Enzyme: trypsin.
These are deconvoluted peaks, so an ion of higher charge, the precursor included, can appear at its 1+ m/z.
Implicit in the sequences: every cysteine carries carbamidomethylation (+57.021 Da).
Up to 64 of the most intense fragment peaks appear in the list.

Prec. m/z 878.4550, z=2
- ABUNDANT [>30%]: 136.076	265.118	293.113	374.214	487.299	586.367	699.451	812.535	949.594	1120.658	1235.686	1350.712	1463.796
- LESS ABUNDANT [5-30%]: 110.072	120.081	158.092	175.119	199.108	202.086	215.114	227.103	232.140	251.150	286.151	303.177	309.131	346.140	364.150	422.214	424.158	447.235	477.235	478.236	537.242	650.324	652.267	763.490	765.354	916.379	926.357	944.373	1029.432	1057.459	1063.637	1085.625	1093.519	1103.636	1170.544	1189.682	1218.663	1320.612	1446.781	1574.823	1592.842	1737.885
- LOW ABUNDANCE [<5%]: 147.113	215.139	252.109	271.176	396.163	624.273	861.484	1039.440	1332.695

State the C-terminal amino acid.
The residue is arginine (R).

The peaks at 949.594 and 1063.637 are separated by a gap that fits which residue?
The spacing comes out at 114.043. That corresponds to asparagine (N), residue mass 114.043.

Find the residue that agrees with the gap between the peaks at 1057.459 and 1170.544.
Taking the difference yields 113.085, in agreement with leucine or isoleucine (L/I), residue mass 113.084.

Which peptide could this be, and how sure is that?
YELDN[+0.9840]GNHIIVLAAGR
P(correct): 99%

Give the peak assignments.
m/z 699.451: y7
m/z 293.113: b2
m/z 136.076: immonium Y
m/z 265.118: a2
m/z 1235.686: y12
m/z 812.535: y8
m/z 586.367: y6
m/z 1120.658: y11
m/z 487.299: y5
m/z 374.214: y4
m/z 949.594: y9
m/z 1350.712: y13
m/z 1463.796: y14
m/z 175.119: y1
m/z 303.177: y3
m/z 1218.663: y12-NH3
m/z 944.373: b8
m/z 1063.637: y10
m/z 110.072: immonium H
m/z 232.140: y2
m/z 1057.459: b9
m/z 309.131: internal GNH
m/z 424.158: internal N[+0.9840]GNH
m/z 1103.636: y11-NH3
m/z 916.379: a8
m/z 158.092: y1-NH3
m/z 1446.781: y14-NH3
m/z 1170.544: b10
m/z 422.214: internal GNHI
m/z 1574.823: y15-H2O
m/z 286.151: y3-NH3
m/z 251.150: internal HI
m/z 215.114: y2-NH3
m/z 926.357: b8-H2O
m/z 1592.842: y15
m/z 1332.695: y13-H2O
m/z 1039.440: b9-H2O
m/z 252.109: internal NH

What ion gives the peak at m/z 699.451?
Identity of m/z 699.451: y7 - the last 7 residues (IVLAAGR), charge 1+.

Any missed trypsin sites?
The peptide contains none.

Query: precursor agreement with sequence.
Theory gives m/z 878.4549; the error is then +0.2 ppm.